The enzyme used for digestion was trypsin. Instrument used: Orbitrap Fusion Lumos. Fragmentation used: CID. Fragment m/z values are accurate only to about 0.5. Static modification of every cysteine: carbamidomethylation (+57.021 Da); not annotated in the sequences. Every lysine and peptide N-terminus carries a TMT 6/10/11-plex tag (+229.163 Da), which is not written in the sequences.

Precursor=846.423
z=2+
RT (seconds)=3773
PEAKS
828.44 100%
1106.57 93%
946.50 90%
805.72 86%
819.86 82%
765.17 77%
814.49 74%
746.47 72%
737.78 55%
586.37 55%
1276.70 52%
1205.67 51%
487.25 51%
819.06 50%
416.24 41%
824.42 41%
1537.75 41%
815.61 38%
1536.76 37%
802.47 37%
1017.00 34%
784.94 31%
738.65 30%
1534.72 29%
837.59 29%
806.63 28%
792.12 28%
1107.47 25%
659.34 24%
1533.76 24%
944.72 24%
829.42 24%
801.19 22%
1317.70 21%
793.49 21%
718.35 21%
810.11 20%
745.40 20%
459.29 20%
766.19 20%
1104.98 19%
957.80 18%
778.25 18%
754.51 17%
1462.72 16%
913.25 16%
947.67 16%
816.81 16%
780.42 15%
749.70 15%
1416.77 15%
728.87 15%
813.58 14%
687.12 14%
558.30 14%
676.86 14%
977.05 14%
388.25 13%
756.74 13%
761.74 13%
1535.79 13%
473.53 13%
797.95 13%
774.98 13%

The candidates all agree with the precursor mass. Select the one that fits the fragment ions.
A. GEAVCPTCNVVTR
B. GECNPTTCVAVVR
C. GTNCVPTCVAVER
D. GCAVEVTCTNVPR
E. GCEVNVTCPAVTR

Which one? A, GEAVCPTCNVVTR.

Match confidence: 99%
Peaks accounted for: 946.50 [y8], 1106.57 [y9], 1205.67 [y10], 1276.70 [y11], 416.24 [b2], 487.25 [b3], 586.37 [b4], 746.47 [b5], 1317.70 [b10], 1416.77 [b11], 388.25 [a2], 459.29 [a3], 558.30 [a4], 718.35 [a5], 837.59 [parent-H2O++], 947.67 [y8 iso1], 1107.47 [y9 iso1]